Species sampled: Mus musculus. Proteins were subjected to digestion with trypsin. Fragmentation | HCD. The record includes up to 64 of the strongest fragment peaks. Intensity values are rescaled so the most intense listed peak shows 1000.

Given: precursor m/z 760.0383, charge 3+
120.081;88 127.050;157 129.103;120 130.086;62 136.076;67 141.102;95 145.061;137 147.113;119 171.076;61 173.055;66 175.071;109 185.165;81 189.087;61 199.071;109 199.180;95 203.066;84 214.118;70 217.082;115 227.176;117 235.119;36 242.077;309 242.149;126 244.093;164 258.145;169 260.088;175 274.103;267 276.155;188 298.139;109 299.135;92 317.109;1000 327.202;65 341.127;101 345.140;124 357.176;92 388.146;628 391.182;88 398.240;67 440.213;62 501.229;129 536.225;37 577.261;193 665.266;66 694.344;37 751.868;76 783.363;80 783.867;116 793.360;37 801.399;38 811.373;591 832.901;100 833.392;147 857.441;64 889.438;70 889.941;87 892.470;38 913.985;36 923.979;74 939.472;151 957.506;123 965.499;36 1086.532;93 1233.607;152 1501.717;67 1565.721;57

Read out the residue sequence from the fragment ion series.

The precursor ion at m/z 760.0383 carries charge 3+, so its neutral mass is 2277.093 Da.

We read the y series from the C-terminus, starting from water plus a proton (19.018):
y1 147.113: +128.095 = K
y2 276.155: +129.042 = E
y3 391.182: +115.027 = D
y4 577.261: +186.079 = W
y6 811.373: +234.112 = a gap that may be A + Y, or F + S, or H + P (this step gives no order)
y7 939.472: +128.099 = K
y8 1086.532: +147.060 = F
y9 1233.607: +147.075 = F
y(n) 1565.721: +332.114 = an open gap
Subtracting the last y ion from MH+: 712.38 = an open gap

b ladder as read from the N-terminus, with a proton (1.007) as the base:
b(n) 145.061: +144.054 = a gap that may be G + S (this step gives no order)
b(n) 260.088: +115.027 = D
b(n) 317.109: +57.021 = G
b(n) 388.146: +71.037 = A
b(n) 501.229: +113.083 = L/I

From b 501.229, y 1565.721 and the neutral mass: 212.16 = a gap that may be L/I + V (this step gives no order)

Putting the steps together: <gap 144.054>DGAL<gap 212.16><gap 332.114>FFK<gap 234.112>WDEK. This is not a full sequence. L is written for L/I.

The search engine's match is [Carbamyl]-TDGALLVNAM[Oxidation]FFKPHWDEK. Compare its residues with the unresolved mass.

144.054: [Carbamyl]-T, 144.053 by calculation
212.16: LV, 212.152 by calculation
332.114: NAM[Oxidation], 332.115 by calculation
234.112: PH, 234.112 by calculation
Calculated mass 2277.089 Da; observed 2277.093 Da.

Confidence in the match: high
Peak labels: {"immonium F": 120.081, "y1-H2O": 129.103, "y1-NH3": 130.086, "b1": 145.061, "y1": 147.113, "internal DG": 173.055, "internal LL-CO": 199.180, "internal VN": 214.118, "internal LL": 227.176, "internal PH": 235.119, "b2-H2O": 242.077, "internal GAL": 242.149, "internal DGA": 244.093, "y2-H2O": 258.145, "b2": 260.088, "y2": 276.155, "b3": 317.109, "internal LVN": 327.202, "internal DGAL": 357.176, "b4": 388.146, "y3": 391.182, "internal LVNA": 398.240, "b5": 501.229, "internal PHWD": 536.225, "y4": 577.261, "internal PHWDE": 665.266, "y12 2+": 783.363, "y12 2+ 13C": 783.867, "y6-H2O": 793.360, "y6": 811.373, "y13 2+": 832.901, "y14-CH4SO 2+": 857.441, "y14 2+": 889.438, "y14 2+ 13C": 889.941, "y7": 939.472, "y8": 1086.532, "y9": 1233.607, "y12-CH4SO": 1501.717, "y12": 1565.721}